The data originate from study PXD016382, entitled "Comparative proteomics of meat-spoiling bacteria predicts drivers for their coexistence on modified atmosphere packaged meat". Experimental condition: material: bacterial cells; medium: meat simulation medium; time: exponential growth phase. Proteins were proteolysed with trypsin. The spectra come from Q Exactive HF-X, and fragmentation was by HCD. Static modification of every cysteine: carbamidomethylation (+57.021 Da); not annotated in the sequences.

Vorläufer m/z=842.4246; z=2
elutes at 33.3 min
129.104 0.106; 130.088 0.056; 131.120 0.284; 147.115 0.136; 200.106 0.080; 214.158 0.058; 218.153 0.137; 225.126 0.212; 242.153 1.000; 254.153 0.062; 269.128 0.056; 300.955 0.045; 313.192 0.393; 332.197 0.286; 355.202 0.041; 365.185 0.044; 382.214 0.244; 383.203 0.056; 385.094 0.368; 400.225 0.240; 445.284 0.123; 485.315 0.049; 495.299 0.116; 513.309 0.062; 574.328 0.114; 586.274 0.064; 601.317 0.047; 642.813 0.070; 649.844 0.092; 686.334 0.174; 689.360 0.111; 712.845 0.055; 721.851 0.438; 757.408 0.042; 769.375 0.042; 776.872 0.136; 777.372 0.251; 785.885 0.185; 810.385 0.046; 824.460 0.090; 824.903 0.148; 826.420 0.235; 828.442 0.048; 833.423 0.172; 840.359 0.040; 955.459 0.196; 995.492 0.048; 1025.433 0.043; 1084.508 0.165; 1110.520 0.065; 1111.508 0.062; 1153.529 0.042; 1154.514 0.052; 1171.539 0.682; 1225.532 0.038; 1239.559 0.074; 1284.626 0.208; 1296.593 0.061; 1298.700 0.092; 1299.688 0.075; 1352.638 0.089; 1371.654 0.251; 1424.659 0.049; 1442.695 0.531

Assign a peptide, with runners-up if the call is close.
IQASISEEHDEINAK
Match confidence: firm
Other candidates: nothing close

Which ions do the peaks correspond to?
{"129.104": "y1-H2O", "130.088": "y1-NH3", "147.115": "y1", "200.106": "QA internal", "214.158": "a2", "218.153": "y2", "225.126": "b2-NH3", "242.153": "b2", "313.192": "b3", "332.197": "y3", "382.214": "b4-H2O", "383.203": "b4-NH3", "400.225": "b4", "445.284": "y4", "485.315": "a5", "495.299": "b5-H2O", "513.309": "b5", "574.328": "y5", "586.274": "y10 2+", "642.813": "y11 2+", "686.334": "y12 2+", "689.360": "y6", "712.845": "y13-H2O 2+", "721.851": "y13 2+", "769.375": "b14 2+", "776.872": "y14-H2O 2+", "777.372": "y14-NH3 2+", "785.885": "y14 2+", "826.420": "y7", "833.423": "precursor-H2O 2+", "955.459": "y8", "995.492": "b9", "1084.508": "y9", "1110.520": "b10", "1153.529": "y10-H2O", "1154.514": "y10-NH3", "1171.539": "y10", "1239.559": "b11", "1284.626": "y11", "1352.638": "b12", "1371.654": "y12", "1442.695": "y13"}

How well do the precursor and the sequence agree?
The error is +14.0 ppm relative to the theoretical m/z of 842.4128.

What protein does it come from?
RNA pseudouridylate synthase (BTBSAS_90089, A0A1D2LPP1, Brochothrix thermosphacta), residues 185 to 199.

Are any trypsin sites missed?
No missed cleavages.